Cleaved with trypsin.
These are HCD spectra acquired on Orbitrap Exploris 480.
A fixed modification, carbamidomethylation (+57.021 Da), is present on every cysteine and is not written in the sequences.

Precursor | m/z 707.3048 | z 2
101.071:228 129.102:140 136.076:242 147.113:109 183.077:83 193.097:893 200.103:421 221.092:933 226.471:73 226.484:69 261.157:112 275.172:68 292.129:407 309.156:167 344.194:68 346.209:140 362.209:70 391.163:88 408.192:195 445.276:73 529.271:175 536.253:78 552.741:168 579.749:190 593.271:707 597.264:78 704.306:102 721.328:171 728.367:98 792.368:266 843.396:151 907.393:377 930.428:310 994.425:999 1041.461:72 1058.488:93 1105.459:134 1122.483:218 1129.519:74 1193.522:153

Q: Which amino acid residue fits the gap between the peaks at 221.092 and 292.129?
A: gap=71.037; residue=alanine (A); residue mass=71.037

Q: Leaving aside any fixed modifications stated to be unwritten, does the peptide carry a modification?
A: Yes, list oxidation on M11.

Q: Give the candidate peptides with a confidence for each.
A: GYAQSDAQGQM[Oxidation]NK
Certainty: secure, 99%

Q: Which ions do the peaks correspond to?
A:
* 994.425 = y9
* 221.092 = b2
* 193.097 = a2
* 593.271 = y5
* 200.103 = internal AQ
* 292.129 = b3
* 907.393 = y8
* 930.428 = y9-64
* 792.368 = y7
* 136.076 = Y immonium
* 101.071 = Q immonium
* 1122.483 = y10
* 408.192 = y3
* 529.271 = y5-64
* 721.328 = y6
* 552.741 = y10-18^2+
* 1193.522 = y11
* 843.396 = y8-64
* 129.102 = y1-18
* 1105.459 = y10-17
* 261.157 = y2
* 147.113 = y1
* 704.306 = y6-17
* 728.367 = y7-64
* 1058.488 = y10-64
* 391.163 = y3-17
* 536.253 = y4
* 597.264 = y11^2+
* 1129.519 = y11-64
* 344.194 = y3-64

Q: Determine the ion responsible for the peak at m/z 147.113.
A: You are looking at y1 at m/z 147.113, which corresponds to the last residue (K), charge 1+.

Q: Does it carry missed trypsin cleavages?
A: No missed sites.